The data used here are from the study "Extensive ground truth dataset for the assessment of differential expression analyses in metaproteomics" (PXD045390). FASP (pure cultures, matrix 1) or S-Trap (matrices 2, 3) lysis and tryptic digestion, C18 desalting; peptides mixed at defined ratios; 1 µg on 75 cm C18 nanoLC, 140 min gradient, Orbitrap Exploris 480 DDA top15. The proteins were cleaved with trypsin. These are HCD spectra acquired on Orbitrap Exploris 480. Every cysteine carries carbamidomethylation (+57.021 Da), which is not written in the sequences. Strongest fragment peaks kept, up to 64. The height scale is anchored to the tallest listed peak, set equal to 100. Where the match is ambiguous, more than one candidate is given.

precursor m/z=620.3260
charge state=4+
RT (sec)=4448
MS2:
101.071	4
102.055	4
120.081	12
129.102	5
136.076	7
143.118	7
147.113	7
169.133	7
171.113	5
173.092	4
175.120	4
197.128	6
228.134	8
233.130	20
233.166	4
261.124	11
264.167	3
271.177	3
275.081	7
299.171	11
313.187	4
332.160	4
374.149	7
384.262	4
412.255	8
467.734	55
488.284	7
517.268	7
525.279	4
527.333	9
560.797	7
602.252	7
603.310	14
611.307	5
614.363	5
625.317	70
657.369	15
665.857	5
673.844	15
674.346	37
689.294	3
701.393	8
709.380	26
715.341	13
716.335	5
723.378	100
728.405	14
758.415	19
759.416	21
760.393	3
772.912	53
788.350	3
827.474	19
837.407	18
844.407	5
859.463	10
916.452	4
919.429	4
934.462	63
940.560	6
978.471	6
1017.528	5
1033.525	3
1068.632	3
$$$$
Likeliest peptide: DRPRPLENAAEPVVPYANGNAVK isolated at M+1 (confidence 90%)
Mods: none | Matched intensity: 38% | Cleavages seen: 8 of 22 | Precursor neutral mass: 2477.275 Da (M+1 peak)
Peak identities:
- immonium E, 102.055
- y1-H2O, 129.102
- immonium Y, 136.076
- y1, 147.113
- int(PYA), 332.160
- y5, 488.284
- b9(2+), 525.279
- b10(2+), 560.797
- b11(2+), 625.317
- b12(2+), 673.844
- b12(2+) iso1, 674.346
- b13(2+), 723.378
- b14(2+), 772.912
- y9-NH3, 916.452
Probable second peptide in the scan: CNVVELQGTTGSSPAIAR [z=3] - y1 175.120, b2 275.081, b3 374.149, y5 527.333, y6 614.363, y7 701.393, b6 715.341, y8 758.415, y9 859.463, y11 1017.528